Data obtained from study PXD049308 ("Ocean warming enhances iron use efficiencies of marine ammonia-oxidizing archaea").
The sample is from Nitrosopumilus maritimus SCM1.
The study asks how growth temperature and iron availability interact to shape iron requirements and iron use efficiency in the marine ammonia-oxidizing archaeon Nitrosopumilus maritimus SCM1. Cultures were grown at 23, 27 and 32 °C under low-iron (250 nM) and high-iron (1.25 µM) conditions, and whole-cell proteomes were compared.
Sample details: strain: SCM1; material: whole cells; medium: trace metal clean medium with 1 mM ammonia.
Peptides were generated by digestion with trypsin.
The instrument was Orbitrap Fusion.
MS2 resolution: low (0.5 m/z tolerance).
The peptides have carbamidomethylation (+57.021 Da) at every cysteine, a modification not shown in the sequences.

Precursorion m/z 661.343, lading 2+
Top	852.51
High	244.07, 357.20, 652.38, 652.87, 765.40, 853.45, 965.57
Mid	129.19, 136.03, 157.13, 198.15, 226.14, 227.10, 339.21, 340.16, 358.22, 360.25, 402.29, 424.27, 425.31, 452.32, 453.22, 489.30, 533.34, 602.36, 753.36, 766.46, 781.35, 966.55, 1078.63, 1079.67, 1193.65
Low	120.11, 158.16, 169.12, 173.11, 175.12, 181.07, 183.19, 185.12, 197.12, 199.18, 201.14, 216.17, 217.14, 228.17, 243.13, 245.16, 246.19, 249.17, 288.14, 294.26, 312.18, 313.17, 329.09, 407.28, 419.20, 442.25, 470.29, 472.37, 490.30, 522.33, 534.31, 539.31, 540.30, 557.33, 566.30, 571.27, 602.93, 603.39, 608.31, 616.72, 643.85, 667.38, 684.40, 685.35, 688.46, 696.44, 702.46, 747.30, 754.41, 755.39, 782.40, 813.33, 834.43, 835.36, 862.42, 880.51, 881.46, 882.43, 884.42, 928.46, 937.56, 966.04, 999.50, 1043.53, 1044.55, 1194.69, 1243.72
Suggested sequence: QDLISYLENAR
Probability: 99%
Other contenders: none in contention
Matched intensity: 61% | Protein: Putative methylthioribose-1-phosphate isomerase (Nmar_0169, A9A1U4) | Taxon: Nitrosopumilus maritimus | Residues the ladder does not order: none
Explained peaks: 136.03 [immonium Y] | 157.13 [y1-H2O] | 175.12 [y1] | 216.17 [a2] | 226.14 [b2-H2O] | 244.07 [b2] | 246.19 [y2] | 339.21 [b3-H2O] | 357.20 [b3] | 358.22 [b3 M+1] | 360.25 [y3] | 442.25 [a4] | 452.32 [b4-H2O] | 470.29 [b4] | 489.30 [y4] | 490.30 [y4 M+1] | 539.31 [b5-H2O] | 557.33 [b5] | 602.36 [y5] | 652.38 [parent-H2O^2] | 702.46 [b6-H2O] | 765.40 [y6] | 766.46 [y6 M+1] | 834.43 [y7-H2O] | 852.51 [y7] | 853.45 [y7 M+1] | 965.57 [y8] | 1078.63 [y9] | 1079.67 [y9 M+1] | 1193.65 [y10] | 1194.69 [y10 M+1]